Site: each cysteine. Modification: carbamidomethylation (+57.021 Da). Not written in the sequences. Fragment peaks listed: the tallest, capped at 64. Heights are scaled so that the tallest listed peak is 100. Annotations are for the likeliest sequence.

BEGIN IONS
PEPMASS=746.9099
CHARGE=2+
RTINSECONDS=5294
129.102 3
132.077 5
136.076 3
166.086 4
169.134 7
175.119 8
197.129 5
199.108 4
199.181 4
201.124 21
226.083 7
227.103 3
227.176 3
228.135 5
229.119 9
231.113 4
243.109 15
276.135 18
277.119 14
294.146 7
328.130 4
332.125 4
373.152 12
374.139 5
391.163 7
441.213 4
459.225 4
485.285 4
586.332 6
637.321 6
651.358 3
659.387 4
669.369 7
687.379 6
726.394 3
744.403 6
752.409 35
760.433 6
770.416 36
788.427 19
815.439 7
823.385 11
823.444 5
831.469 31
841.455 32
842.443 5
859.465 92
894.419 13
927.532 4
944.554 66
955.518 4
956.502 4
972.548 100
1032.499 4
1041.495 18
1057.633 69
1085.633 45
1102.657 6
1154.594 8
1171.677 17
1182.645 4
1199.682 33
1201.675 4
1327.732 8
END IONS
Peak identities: 166.086 y1, 294.146 y2, 485.285 b5, 586.332 b6, 687.379 b7, 788.427 b8, 859.465 b9, 972.548 b10, 1085.633 b11, 1199.682 b12, 1327.732 b13, 276.135 y2-H2O, 277.119 y2-NH3, 391.163 y3-NH3, 669.369 b7-H2O, 770.416 b8-H2O, 841.455 b9-H2O, 842.443 b9-NH3, 955.518 b10-NH3, 1182.645 b12-NH3, 659.387 a7, 760.433 a8, 831.469 a9, 944.554 a10, 1057.633 a11, 1171.677 a12, 199.181 internal LL-CO, 201.124 internal IS, 227.176 internal LL, 228.135 internal LN, 243.109 internal NQ
Candidate sequences:
1) RGISATTTALLNQF 0.99
Elemental formula: C65H109N19O21
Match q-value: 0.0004
Measured neutral mass: 1491.805 Da
Specificity: one end was not made by the enzyme
Order not fixed by the main ion series: R1-A5

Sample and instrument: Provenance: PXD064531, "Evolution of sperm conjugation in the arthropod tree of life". Conditions of this sample: organism: Cuerna striata; material: spermatostyles (pooled from several males); extract: SDS-PAGE gel slice, in-gel tryptic digest; fraction: gel slice 3. Proteolysis: trypsin. MS instrument: Orbitrap Fusion Lumos.